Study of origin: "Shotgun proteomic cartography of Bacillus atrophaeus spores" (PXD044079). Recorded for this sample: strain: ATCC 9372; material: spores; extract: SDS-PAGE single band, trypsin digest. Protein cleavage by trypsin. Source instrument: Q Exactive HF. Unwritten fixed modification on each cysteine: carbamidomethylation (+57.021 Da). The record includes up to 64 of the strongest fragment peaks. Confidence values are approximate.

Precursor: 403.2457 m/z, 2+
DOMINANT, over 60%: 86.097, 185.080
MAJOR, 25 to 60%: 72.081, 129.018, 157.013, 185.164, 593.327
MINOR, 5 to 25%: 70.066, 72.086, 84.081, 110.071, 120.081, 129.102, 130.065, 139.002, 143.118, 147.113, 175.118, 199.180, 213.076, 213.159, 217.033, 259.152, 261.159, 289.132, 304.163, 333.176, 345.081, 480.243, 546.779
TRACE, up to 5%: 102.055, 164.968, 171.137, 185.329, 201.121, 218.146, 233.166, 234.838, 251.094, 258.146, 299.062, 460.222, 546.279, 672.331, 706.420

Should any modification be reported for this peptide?
No.

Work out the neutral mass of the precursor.
804.477 Da; that is (m/z − 1.00728) times 2.

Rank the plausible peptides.
  VLIFGEK	99%

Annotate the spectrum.
72.081: Imm-V, 84.081: Imm-K-NH3, 86.097: Imm-L/I, 102.055: Imm-E, 120.081: Imm-F, 129.102: y1-H2O+, 147.113: y1+, 185.164: a2+, 213.159: b2+, 233.166: internal-IF-CO, 258.146: y2-H2O+, 261.159: internal-IF, 333.176: y3+, 480.243: y4+, 593.327: y5+

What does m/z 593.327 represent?
The signal at m/z 593.327 corresponds to y5+, namely the last 5 residues (IFGEK), charge 1+.